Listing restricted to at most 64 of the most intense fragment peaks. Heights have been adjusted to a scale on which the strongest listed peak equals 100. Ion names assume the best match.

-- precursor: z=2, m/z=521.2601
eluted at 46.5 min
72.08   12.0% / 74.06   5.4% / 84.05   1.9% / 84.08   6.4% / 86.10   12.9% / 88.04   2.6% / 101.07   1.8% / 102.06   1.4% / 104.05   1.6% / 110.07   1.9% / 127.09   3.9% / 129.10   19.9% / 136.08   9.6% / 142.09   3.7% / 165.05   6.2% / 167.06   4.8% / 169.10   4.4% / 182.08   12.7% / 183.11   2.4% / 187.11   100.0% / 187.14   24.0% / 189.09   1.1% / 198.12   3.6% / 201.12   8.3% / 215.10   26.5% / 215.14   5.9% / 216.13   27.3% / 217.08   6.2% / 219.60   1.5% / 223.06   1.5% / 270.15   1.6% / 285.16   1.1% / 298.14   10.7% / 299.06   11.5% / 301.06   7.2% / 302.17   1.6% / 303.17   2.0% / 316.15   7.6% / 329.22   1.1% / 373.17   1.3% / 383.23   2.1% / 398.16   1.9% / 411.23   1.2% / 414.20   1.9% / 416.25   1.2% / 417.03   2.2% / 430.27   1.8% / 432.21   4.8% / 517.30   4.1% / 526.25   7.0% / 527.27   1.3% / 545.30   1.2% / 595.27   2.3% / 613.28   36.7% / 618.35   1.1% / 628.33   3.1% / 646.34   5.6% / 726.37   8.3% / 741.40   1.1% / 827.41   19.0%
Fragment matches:
72.08 → imm. V
74.06 → imm. T
84.05 → imm. E-H2O
84.08 → imm. K-NH3
86.10 → imm. L/I
88.04 → a1
102.06 → imm. E
136.08 → imm. Y
182.08 → y1
183.11 → int(VT-H2O)
187.11 → a2
187.14 → int(TI-CO)
189.09 → int(SE-CO)
198.12 → int(SK-H2O)
201.12 → int(VT)
215.10 → b2
215.14 → int(TI)
216.13 → int(SK)
217.08 → int(SE)
285.16 → int(SKS-H2O)
298.14 → b3-H2O
302.17 → int(TIS)
303.17 → int(SKS)
316.15 → b3
329.22 → int(ISK)
398.16 → y3
411.23 → b4-H2O
416.25 → int(ISKS)
430.27 → int(TISK)
432.21 → int(SKSE)
526.25 → y4
595.27 → y5-H2O
613.28 → y5
726.37 → y6
827.41 → y7
Candidate peptides:
- DVTISKSEY (99%)
Modified residues: none
Calculated monoisotopic mass: 1040.5026 Da
Error: +2.9 ppm
Bonds covered: 6 of 8
Protein match: Phytanoyl-CoA dioxygenase, peroxisomal (PHYH, O14832)
Taxon: Homo sapiens
Measured neutral mass: 1040.506 Da

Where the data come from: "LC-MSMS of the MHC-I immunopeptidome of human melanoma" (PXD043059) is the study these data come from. The sample originates from Homo sapiens. Conditions of this sample: extract: MHC class I immunoprecipitated peptides. No protease was added before measurement. MS instrument: orbitrap.